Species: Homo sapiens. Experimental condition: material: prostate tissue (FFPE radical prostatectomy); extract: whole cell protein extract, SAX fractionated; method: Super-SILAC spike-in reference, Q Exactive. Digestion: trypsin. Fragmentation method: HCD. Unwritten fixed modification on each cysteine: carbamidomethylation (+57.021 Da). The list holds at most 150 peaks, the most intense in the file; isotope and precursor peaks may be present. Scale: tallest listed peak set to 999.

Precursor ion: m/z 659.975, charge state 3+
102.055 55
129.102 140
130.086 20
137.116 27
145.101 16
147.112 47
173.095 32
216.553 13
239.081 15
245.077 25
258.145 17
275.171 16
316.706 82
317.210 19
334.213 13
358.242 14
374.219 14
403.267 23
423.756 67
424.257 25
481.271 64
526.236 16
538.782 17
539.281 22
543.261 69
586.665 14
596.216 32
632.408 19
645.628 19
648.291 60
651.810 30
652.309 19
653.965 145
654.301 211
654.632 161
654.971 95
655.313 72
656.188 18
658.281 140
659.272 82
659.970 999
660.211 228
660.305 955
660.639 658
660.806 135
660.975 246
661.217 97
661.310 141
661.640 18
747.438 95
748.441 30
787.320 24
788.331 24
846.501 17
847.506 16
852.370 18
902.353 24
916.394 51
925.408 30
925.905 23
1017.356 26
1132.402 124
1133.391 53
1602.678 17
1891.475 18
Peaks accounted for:
m/z 147.112: y1
m/z 275.171: y2
m/z 403.267: y3
m/z 632.408: y5
m/z 316.706: y5²⁺
m/z 747.438: y6
m/z 374.219: y6²⁺
m/z 846.501: y7
m/z 423.756: y7²⁺
m/z 481.271: y8²⁺
m/z 538.782: y9²⁺
m/z 543.261: b5
m/z 658.281: b6
m/z 787.320: b7
m/z 902.353: b8
m/z 1017.356: b9
m/z 1132.402: b10
m/z 788.331: b14²⁺
m/z 852.370: b15²⁺
m/z 916.394: b16²⁺
m/z 129.102: y1-H2O
m/z 130.086: y1-NH3
m/z 258.145: y2-NH3
m/z 651.810: y11-H2O²⁺
m/z 653.965: precursor-H2O³⁺
m/z 654.301: precursor-NH3³⁺
m/z 659.970: precursor³⁺
m/z 245.077: int. ED
m/z 358.242: int. TKK
m/z 102.055: imm E
m/z 317.210: y5²⁺+i
m/z 424.257: y7²⁺+i
m/z 539.281: y9²⁺+i
m/z 652.309: y11-H2O²⁺+i
m/z 654.632: precursor-NH3³⁺+i
m/z 654.971: precursor-NH3³⁺+2i
m/z 660.305: precursor³⁺+i
m/z 660.639: precursor³⁺+2i
m/z 660.975: precursor³⁺+3i
m/z 748.441: y6+i
m/z 847.506: y7+i
Candidate: RAAEDDEDDDVDTKKQK
Confidence in the match: 0.99
Formula: C78H128N24O36
Matched intensity: 80%